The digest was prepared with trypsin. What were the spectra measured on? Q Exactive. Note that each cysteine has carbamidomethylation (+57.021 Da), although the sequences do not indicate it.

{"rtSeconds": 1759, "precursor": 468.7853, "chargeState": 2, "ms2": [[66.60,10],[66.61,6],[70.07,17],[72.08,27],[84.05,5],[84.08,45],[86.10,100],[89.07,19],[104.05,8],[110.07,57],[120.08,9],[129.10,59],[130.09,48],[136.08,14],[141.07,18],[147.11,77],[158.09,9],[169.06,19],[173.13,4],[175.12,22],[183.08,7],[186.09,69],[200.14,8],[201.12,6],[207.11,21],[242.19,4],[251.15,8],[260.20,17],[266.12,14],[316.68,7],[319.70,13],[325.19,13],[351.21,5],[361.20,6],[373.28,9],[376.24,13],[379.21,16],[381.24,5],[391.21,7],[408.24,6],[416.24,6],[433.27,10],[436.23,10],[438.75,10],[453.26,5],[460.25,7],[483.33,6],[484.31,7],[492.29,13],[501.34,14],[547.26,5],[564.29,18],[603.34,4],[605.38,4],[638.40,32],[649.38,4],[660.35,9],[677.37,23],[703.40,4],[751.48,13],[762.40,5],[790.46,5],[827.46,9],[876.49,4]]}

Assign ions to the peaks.
147.11 is y1 | 260.20 is y2 | 373.28 is y3 | 501.34 is y4 | 638.40 is y5 | 319.70 is y5++ | 751.48 is y6 | 376.24 is y6++ | 433.27 is y7++ | 186.09 is b2 | 436.23 is b4 | 564.29 is b5 | 677.37 is b6 | 790.46 is b7 | 129.10 is y1-H2O | 130.09 is y1-NH3 | 242.19 is y2-H2O | 483.33 is y4-H2O | 484.31 is y4-NH3 | 169.06 is b2-NH3 | 547.26 is b5-NH3 | 660.35 is b6-NH3 | 158.09 is a2 | 408.24 is a4 | 649.38 is a6 | 251.15 is int(LH) | 266.12 is int(HQ) | 379.21 is int(LHQ) | 492.29 is int(LHQL) | 84.05 is imm(Q-NH3) | 84.08 is imm(K-NH3) | 86.10 is imm(L/I) | 110.07 is imm(H)

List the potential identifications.
ANLHQLLK - very strong, 99%

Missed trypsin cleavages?
No site was missed.

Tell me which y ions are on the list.
y1, y2, y3, y4, y5, y6 and y7.